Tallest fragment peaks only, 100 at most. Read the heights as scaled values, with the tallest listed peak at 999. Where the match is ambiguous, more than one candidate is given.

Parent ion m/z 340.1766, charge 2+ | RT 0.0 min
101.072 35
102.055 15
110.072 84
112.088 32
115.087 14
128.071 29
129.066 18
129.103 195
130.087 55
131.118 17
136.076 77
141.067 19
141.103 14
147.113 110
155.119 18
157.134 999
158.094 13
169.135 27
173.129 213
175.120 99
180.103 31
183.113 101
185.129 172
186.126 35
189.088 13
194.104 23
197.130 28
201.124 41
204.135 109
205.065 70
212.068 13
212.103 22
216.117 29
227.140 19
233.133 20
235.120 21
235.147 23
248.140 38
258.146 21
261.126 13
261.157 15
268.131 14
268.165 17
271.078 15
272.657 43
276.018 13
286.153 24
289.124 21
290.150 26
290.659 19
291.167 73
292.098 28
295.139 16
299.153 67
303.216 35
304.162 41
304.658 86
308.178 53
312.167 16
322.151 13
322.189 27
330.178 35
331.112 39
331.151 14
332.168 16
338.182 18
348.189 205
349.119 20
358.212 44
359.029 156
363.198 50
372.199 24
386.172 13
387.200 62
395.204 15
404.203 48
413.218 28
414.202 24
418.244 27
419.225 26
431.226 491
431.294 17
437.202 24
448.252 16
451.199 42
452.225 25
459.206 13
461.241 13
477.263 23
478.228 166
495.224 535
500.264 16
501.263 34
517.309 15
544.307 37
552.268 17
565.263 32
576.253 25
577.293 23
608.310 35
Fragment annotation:
* 129.103 = y1-H2O
* 130.087 = y1-NH3
* 147.113 = y1
* 157.134 = a2
* 185.129 = b2
* 186.126 = y2-H2O
* 204.135 = y2
* 205.065 = int(M[Oxidation]G)
* 233.133 = int(IM[Oxidation]-CO)
* 261.126 = int(IM[Oxidation])
* 268.165 = b3-CH4SO
* 272.657 = y6-CH4SO^2
* 291.167 = y3
* 292.098 = int(M[Oxidation]GS)
* 304.658 = y6^2
* 308.178 = p-CH4SO^2
* 330.178 = y4-H2O
* 332.168 = b3
* 348.189 = y4
* 349.119 = int(M[Oxidation]GSG)
* 431.226 = y5-CH4SO
* 495.224 = y5
* 544.307 = y6-CH4SO
* 608.310 = y6
Putative peptide: AIM[Oxidation]GSGK
Match confidence: 0.99
Lower-ranked matches: n/a
Mods: oxidation on M3
Monoisotopic mass: 678.3371 Da
Mass error: +2.3 ppm
Share of listed intensity explained: 57%
Backbone bonds with an ion: 6 of 6
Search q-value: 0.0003
Protein: Spermine synthase (SMS, P52788)
Location: 180-186
Species: Homo sapiens
Stretches of unproven order: none

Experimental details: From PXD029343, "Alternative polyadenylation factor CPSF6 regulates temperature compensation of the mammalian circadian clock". The sample derives from Homo sapiens. Experimental condition: strain: U-2 OS; material: cells. The protease here was trypsin. Data were collected with HCD fragmentation on Q Exactive HF.